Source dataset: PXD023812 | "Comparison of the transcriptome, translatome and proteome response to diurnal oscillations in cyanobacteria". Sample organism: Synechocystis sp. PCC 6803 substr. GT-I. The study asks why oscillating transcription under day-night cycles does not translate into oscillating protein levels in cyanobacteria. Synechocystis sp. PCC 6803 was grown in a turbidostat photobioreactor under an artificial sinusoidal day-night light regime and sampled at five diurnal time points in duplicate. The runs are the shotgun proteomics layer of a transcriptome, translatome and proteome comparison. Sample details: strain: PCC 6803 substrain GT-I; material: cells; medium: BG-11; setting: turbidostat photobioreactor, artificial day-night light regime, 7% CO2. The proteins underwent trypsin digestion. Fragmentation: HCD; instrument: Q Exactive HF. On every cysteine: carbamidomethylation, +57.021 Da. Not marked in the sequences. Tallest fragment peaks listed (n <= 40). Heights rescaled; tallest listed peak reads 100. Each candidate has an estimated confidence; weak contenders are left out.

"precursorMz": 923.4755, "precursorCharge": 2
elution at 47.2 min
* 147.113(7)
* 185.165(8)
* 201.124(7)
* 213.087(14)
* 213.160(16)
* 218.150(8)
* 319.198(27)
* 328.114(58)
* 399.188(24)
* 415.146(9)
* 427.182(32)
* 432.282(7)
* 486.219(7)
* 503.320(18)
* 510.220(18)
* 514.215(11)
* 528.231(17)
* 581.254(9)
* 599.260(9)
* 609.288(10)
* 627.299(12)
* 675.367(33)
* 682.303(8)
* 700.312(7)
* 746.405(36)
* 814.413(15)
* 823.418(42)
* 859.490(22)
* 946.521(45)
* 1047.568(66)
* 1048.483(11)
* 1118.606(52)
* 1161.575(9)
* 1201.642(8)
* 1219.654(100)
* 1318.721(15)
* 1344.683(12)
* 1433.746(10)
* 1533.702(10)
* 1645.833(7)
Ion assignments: 147.113 y1; 218.150 y2; 319.198 y3; 432.282 y4; 503.320 y5; 675.367 y7; 746.405 y8; 859.490 y9; 946.521 y10; 1047.568 y11; 1118.606 y12; 1219.654 y13; 1318.721 y14; 1433.746 y15; 1645.833 y17; 823.418 y17++; 201.124 b2; 528.231 b5; 627.299 b6; 1201.642 y13-H2O; 814.413 y17-H2O++; 510.220 b5-H2O; 609.288 b6-H2O; 213.087 internal-PD; 328.114 internal-PDD; 415.146 internal-SPDD; 427.182 internal-PDDV
Possible sequences:
- LSPDDVTATSLAGDAITAK, probability 99%
Mods: none | Molecular formula: C78H132N20O31 | Calculated monoisotopic mass: 1844.9367 Da | Precursor error: -0.2 ppm | From protein: Phosphoglucomutase (pgm, P74643) | Species: Synechocystis sp. | Measured neutral mass: 1844.936 Da